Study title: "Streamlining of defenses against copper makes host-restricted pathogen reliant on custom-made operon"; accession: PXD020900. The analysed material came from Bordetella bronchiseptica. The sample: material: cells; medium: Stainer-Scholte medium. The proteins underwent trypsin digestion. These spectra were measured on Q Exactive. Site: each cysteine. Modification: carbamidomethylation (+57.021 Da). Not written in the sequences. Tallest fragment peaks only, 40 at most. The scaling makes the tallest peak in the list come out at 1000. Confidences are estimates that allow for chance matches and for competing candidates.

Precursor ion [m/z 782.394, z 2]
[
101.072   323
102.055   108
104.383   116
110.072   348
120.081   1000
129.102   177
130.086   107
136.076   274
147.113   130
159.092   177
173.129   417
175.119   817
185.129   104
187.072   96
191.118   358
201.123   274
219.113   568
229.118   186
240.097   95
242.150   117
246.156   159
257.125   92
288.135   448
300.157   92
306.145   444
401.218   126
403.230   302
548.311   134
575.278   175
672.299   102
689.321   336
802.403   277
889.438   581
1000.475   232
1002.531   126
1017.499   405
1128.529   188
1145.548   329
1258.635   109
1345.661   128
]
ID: FASLQQSINGDLDR (99%)
Explained intensity: 79% | Cleavages seen: 10 of 13 | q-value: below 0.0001 | Protein match: Protein HemX (L490_1890, A0ABR4RE87) | Residues: 197-210 | Observed mass: 1562.773 Da | Residues the ladder does not order: F1-A2, G10-D11, L12-D13
Assignments: 175.119: y1+ +R, 403.230: y3+ +LD, 575.278: y5+ +GD, 689.321: y6+ +N, 802.403: y7+ +I, 889.438: y8+ +S, 1017.499: y9+ +Q, 1145.548: y10+ +Q, 1258.635: y11+ +L, 1345.661: y12+ +S, 219.113: b2+ +FA, 306.145: b3+ +S, 672.299: y6-NH3+, 1000.475: y9-NH3+, 1128.529: y10-NH3+, 288.135: b3-H2O+, 401.218: b4-H2O+, 191.118: a2+, 173.129: internal SL-CO, 201.123: internal SL, 229.118: internal DL, 242.150: internal LQ, 257.125: internal QQ, 101.072: Imm-Q, 120.081: Imm-F